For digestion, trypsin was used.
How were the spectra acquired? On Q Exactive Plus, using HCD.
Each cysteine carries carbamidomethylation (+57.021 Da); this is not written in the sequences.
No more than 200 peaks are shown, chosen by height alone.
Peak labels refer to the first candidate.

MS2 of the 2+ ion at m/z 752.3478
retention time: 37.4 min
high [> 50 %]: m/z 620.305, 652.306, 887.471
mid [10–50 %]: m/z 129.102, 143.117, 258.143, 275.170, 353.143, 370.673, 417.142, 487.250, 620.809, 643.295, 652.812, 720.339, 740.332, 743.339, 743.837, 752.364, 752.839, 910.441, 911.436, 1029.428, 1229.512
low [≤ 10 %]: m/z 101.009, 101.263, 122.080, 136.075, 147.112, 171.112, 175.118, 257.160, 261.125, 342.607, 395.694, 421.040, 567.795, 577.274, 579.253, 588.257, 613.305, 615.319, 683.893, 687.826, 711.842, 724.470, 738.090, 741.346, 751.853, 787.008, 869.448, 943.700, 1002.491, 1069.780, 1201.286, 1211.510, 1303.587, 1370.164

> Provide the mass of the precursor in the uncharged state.
1502.681 Da, calculated as (m/z − 1.00728) × 2.

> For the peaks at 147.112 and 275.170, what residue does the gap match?
That is a gap of 128.058, so it matches glutamine (Q) (residue mass 128.059).

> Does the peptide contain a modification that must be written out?
Yes (oxidation on M5).

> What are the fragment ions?
147.112 [y1+] | 275.170 [y2+] | 487.250 [y4+] | 887.471 [y7+] | 1002.491 [y8+] | 1303.587 [y11+] | 652.306 [y11++] | 687.826 [y12++] | 1229.512 [b11+] | 129.102 [y1-H2O+] | 257.160 [y2-H2O+] | 258.143 [y2-NH3+] | 869.448 [y7-H2O+] | 620.305 [y11-CH4SO++] | 643.295 [y11-H2O++] | 1211.510 [b11-H2O+] | 743.339 [precursor-H2O++] | 417.142 [internal-PGM[Oxidation]D] | 613.305 [internal-PFRPD] | 620.809 [y11-CH4SO++ 13C] | 652.812 [y11++ 13C] | 743.837 [precursor-H2O++ 13C]

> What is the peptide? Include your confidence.
EAPGM[Oxidation]DPFRPDQK (98%)

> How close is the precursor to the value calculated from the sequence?
The calculated m/z equals 752.3485; accordingly, the error equals -0.9 ppm.

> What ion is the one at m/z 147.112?
For m/z 147.112, the assignment is y1+: the last residue (K), charge 1+.

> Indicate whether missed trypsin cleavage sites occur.
It has none.